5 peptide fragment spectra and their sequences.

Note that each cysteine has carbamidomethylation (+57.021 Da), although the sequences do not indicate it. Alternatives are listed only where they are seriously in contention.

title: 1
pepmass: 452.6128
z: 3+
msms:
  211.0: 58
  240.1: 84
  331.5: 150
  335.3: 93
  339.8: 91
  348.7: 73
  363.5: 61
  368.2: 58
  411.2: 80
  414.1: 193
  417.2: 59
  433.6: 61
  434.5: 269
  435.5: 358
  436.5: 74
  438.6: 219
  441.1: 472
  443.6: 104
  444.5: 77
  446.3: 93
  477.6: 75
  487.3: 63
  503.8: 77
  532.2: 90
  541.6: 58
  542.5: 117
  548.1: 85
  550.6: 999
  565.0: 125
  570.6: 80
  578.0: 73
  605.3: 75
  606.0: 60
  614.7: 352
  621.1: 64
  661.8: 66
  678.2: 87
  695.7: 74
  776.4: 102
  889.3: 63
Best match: KKPLLDGEKVTK
ID confidence: confident
Formula: C61H110N16O18
Monoisotopic mass: 1354.8184 Da
Explained peaks: 240.1: b2-NH3+ | 335.3: y9+++ | 441.1: b8++ | 550.6: y10++ | 614.7: y11++ | 776.4: y7+ | 889.3: y8+

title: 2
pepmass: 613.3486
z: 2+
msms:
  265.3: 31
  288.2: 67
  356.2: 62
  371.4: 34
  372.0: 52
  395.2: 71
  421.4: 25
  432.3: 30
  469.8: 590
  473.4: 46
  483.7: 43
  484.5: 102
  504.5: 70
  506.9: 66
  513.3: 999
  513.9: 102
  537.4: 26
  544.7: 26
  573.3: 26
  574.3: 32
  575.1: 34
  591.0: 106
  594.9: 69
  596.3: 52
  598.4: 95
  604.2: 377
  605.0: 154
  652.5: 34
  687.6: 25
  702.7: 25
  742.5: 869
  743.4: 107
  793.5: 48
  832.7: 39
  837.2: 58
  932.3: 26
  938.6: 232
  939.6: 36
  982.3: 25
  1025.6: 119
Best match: SISPVPTAAQVR
ID confidence: confident
Formula: C53H92N16O17
Monoisotopic mass: 1224.6826 Da
Explained peaks: 288.2: b3+ | 421.4: y8++ | 469.8: y9++ | 473.4: y4+ | 484.5: b5+ | 513.3: y10++ | 604.2: precursor-H2O++ | 742.5: y7+ | 743.4: y7+ isotope | 938.6: y9+ | 939.6: y9+ isotope | 1025.6: y10+

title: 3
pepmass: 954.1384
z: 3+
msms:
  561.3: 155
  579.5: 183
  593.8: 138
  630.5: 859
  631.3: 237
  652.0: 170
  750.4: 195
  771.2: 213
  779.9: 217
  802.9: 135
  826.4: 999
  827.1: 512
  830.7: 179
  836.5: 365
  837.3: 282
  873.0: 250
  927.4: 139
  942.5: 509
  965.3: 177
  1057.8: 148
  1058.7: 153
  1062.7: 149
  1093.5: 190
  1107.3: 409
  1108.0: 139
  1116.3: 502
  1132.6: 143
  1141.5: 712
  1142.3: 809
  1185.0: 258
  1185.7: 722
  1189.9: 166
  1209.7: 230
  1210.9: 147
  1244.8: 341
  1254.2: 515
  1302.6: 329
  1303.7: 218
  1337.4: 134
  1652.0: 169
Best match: IGIAHSPAWFEPHDLKDSNDAPTVSR
ID confidence: fairly confident
Formula: C127H190N36O40
Monoisotopic mass: 2859.3940 Da
Explained peaks: 561.3: b6-H2O+ | 579.5: b6+ | 630.5: y6+ | 631.3: y6+ isotope | 652.0: y12++ | 771.2: b14-H2O++ | 779.9: b14++ | 826.4: y15++ | 836.5: b15++ or y22+++ | 1057.8: y18++ | 1058.7: b19++ | 1062.7: b10-H2O+ | 1093.5: y19++ | 1107.3: b20-H2O++ | 1116.3: b20++ | 1132.6: y20-H2O++ | 1141.5: y20++ | 1185.0: y21++ | 1209.7: b11+ | 1210.9: b11+ isotope | 1244.8: y22-H2O++ | 1302.6: y12+ | 1303.7: y12+ isotope | 1652.0: y15+

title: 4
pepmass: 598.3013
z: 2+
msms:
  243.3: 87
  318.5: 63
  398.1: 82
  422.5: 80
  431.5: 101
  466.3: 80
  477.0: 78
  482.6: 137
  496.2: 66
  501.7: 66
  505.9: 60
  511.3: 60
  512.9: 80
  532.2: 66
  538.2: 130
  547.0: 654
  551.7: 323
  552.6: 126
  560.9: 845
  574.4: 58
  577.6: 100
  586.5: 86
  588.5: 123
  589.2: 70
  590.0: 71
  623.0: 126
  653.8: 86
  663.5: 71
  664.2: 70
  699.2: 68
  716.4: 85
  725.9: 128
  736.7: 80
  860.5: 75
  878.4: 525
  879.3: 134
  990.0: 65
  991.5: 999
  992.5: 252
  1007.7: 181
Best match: TSELIGYNNGK
ID confidence: fairly confident
Formula: C51H82N14O19
Monoisotopic mass: 1194.5881 Da
Explained peaks: 878.4: y8+ or b8+ | 1007.7: y9+

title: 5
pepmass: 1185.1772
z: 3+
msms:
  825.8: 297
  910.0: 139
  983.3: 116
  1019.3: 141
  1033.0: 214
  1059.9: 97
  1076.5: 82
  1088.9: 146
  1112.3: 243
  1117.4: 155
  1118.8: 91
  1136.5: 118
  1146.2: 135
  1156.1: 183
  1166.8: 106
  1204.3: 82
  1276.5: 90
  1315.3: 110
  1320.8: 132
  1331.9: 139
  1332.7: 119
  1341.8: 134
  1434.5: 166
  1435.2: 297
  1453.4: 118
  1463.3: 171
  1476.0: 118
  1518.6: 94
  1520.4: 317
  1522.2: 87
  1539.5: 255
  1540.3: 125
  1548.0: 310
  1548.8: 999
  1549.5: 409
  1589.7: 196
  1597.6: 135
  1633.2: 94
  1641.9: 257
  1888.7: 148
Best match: SNASVGNGSVEDANTDASEVSKDDAGPASEEEKSEA
ID confidence: fairly confident
Formula: C139H221N41O68
Monoisotopic mass: 3552.5096 Da
Source protein: WPP domain-containing protein 2 (WPP2, Q9C500)
Protein's organism: Arabidopsis thaliana
Explained peaks: 983.3: y19++ | 1076.5: y10+ | 1117.4: b12+ | 1204.3: y12+ | 1276.5: y25++ | 1434.5: y14+ | 1518.6: b16+ | 1548.0: y31++ | 1589.7: b17+ | 1597.6: y32++

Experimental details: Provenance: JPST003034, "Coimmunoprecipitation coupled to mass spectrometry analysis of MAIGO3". The specimen is from Arabidopsis thaliana. The study seeks proteins that interact with MAIGO3, a plant-specific ER transmembrane protein that stabilizes Golgi-associated ER exit sites in Arabidopsis. GFP-MAIGO3 was immunoprecipitated and co-purified proteins were identified by mass spectrometry. Protein cleavage by trypsin. The data come from LTQ Orbitrap. MS2 resolution: low (0.5 m/z tolerance).